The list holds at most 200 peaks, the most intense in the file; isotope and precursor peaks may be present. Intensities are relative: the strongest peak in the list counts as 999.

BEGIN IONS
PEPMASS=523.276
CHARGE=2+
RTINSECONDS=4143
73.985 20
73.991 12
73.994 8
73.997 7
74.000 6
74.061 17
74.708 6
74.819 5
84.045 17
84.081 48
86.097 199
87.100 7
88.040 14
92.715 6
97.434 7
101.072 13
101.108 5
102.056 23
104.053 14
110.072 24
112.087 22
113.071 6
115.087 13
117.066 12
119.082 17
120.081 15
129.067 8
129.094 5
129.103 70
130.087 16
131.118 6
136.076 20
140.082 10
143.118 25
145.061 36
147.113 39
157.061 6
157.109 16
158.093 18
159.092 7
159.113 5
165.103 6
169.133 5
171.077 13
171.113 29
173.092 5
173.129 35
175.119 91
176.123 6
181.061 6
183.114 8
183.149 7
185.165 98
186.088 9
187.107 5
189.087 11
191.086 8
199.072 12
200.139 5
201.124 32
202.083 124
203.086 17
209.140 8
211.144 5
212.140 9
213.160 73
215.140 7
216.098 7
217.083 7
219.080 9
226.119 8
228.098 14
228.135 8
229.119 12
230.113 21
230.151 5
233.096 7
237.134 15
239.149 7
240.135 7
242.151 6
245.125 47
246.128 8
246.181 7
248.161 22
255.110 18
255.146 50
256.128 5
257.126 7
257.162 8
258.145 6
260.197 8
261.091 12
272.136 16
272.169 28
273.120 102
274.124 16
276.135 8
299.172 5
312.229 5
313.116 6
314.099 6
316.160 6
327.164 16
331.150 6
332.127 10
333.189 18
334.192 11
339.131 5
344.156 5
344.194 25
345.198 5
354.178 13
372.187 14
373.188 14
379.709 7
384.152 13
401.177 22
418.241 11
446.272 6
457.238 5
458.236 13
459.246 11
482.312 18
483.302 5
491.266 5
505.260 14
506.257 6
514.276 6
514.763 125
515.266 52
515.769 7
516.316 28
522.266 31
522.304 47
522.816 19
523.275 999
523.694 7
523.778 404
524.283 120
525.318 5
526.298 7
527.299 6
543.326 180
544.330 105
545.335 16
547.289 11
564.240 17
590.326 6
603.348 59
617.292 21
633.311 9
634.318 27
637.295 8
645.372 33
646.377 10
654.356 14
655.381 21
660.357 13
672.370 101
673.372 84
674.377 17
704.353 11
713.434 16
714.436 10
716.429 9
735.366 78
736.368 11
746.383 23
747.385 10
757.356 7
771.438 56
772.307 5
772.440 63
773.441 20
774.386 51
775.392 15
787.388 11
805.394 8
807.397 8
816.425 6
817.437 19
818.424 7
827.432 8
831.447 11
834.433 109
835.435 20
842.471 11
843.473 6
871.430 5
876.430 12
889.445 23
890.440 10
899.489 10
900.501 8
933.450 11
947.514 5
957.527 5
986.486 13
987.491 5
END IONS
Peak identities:
- y1, 175.119
- y2, 272.169
- y4, 482.312
- y5, 645.372
- y7, 889.445
- b2, 272.136
- b3, 401.177
- b4, 564.240
- b5 2+, 331.150
- b6, 774.386
- b7, 871.430
- y1-H2O, 157.109
- y1-NH3, 158.093
- y2-NH3, 255.146
- b2-NH3, 255.110
- b3-NH3, 384.152
- b6-NH3, 757.356
- a6, 746.383
- p-H2O 2+, 514.276
- p-NH3 2+, 514.763
- p 2+, 523.275
- E-H2O immonium, 84.045
- L/I immonium, 86.097
- D immonium, 88.040
- E immonium, 102.056
- R-NH3 immonium, 112.087
- Y immonium, 136.076
- L/I immonium iso1, 87.100
- y1 iso1, 176.123
- p-NH3 2+ iso1, 515.266
- p-NH3 2+ iso2, 515.769
- p 2+ iso1, 523.778
- p 2+ iso2, 524.283
- y5 iso1, 646.377
- a6 iso1, 747.385
- b6 iso1, 775.392
- y7 iso1, 890.440
Possible peptides:
1. RDEYPLPR - 99%
Mods: none
Monoisotopic mass: 1044.5352 Da
Intensity explained: 45%
Bond coverage: 7 of 7
Neutral mass: 1044.537 Da
Order taken from the database: none
Probable second peptide in the scan: SGGAVEPLGTR (2+, m/z 522.28): b2 145.061, b3 202.083, b4 273.120, y3 333.189, b5 372.187, y4 446.272, y5 543.326, y6 672.370, y7 771.438, y8 842.471

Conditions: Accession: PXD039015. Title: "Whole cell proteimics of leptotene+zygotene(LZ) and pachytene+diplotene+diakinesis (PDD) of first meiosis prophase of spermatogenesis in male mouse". organism=Mus musculus. FACS-sorted germ cells lysed in 5% SDS, reduced, alkylated, trypsin digested on S-Trap, StageTip desalted; nanoLC C18 120-min gradient, Q Exactive Plus data-dependent HCD top15, label-free quantification. Protein cleavage by trypsin. Spectra from Q Exactive Plus, fragmentation method HCD.